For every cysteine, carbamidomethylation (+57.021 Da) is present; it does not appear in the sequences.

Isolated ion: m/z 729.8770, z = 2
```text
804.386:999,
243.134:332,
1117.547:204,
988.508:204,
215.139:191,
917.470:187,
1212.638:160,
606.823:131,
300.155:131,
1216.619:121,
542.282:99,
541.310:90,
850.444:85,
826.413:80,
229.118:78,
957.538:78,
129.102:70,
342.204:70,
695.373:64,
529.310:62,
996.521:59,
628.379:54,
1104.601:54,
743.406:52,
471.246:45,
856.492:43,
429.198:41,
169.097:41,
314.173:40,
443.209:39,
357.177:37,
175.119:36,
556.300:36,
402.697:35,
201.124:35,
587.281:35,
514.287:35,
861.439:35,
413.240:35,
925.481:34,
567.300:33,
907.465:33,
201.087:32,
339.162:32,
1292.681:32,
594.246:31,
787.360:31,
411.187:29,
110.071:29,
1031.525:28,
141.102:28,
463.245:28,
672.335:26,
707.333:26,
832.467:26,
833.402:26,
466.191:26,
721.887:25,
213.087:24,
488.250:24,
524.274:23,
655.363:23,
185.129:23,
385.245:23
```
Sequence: LEVEALPLQMCR
Probability: 99%
Also possible: none
Modified residues: only the fixed ones | Chemical formula: C62H107N17O19S2 | Error: +1.6 ppm | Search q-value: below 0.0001 | Measured neutral mass: 1457.739 Da | Stretches of unproven order: L1-E2, M10-C11
Matched peaks:
804.386,y6
243.134,b2
1117.547,y9
988.508,y8
215.139,a2
917.470,y7
300.155,int(VEA)
1216.619,y10
542.282,b5
229.118,int(EV)
342.204,b3
471.246,b4
429.198,int(EVEA)
314.173,int(EAL)
175.119,y1
402.697,y6++
201.124,int(EV-CO)
514.287,a5
413.240,int(VEAL)
201.087,int(EA)
594.246,y4
787.360,y6-NH3
707.333,y5
466.191,y3
524.274,b5-H2O
655.363,b6
185.129,int(AL)

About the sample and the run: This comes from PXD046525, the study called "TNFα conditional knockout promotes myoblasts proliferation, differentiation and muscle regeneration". Taxon: Mus musculus. Sample conditions: material: primary myoblasts; genotype: floxed control (Tnf flox); time: 2 days differentiation; extract: nuclear protein fraction. The enzyme used for digestion was trypsin. Fragment spectra were generated by HCD and measured on Orbitrap Exploris 480.